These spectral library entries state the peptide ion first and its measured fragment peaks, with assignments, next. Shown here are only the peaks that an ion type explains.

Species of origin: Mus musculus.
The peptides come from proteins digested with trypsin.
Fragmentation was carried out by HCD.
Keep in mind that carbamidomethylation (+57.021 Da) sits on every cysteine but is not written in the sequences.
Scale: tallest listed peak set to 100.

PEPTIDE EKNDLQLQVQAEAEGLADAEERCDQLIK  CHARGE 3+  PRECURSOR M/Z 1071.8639
(101.071 14) = imm. Q
(129.102 100) = y1-H2O
(130.086 23) = y1-NH3
(147.113 43) = y1
(201.086 10) = AE internal
(228.134 13) = QV internal
(230.076 11) = ND internal
(240.134 49) = b2-H2O
(242.149 20) = LQ internal
(258.144 13) = b2
(260.196 29) = y2
(343.160 18) = NDL internal
(357.176 8) = DLQ internal
(372.187 13) = b3
(373.280 12) = y3
(469.203 20) = b4-H2O
(471.218 10) = NDLQ internal
(484.313 9) = y4-NH3
(487.213 20) = b4
(501.338 29) = y4
(531.273 9) = y8^2
(582.287 19) = b5-H2O
(600.299 12) = b5
(631.313 31) = y10^2
(710.346 13) = b6-H2O
(728.359 12) = b6
(809.396 20) = y14^2
(823.428 11) = b7-H2O
(841.441 12) = b7
(909.435 20) = y16^2
(969.496 10) = b8
(973.957 16) = y17^2
(1009.478 25) = y18^2
(1061.535 10) = y8
(1064.500 10) = y19-H2O^2
(1064.996 29) = y19-NH3^2
(1065.858 28) = p-H2O^3
(1068.569 9) = b9
(1073.505 35) = y19^2
(1123.040 43) = y20^2
(1178.555 23) = y21-NH3^2
(1187.069 34) = y21^2
(1243.612 55) = y22^2
(1261.619 17) = y10
(1299.128 20) = y23-NH3^2
(1307.643 24) = y23^2
(1364.184 13) = y24^2
(1376.646 8) = y11
(1447.683 10) = y12
(1617.791 10) = y14
Probability correct: 99%

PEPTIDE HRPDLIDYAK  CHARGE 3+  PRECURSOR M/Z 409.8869
(110.072 28) = imm. H
(129.102 53) = y1-H2O
(130.086 53) = y1-NH3
(136.076 100) = imm. Y
(147.113 43) = y1
(147.587 7) = b2^2
(200.139 24) = y2-H2O
(201.123 4) = y2-NH3
(213.087 6) = PD internal
(218.150 20) = y2
(229.118 5) = DL internal
(251.102 9) = DY-CO internal
(253.627 82) = b4^2
(277.140 13) = b2-NH3
(279.097 7) = DY internal
(294.167 18) = b2
(310.169 15) = b5^2
(366.710 9) = b6^2
(381.212 12) = y3
(424.224 82) = b7^2
(496.239 13) = y4
(505.756 4) = b8^2
(506.247 24) = b4
(554.282 5) = PDLID internal
(602.303 4) = b5-NH3
(609.325 4) = y5
(619.330 27) = b5
(732.414 4) = b6
(847.441 47) = b7
(1010.500 4) = b8
Probability correct: 99%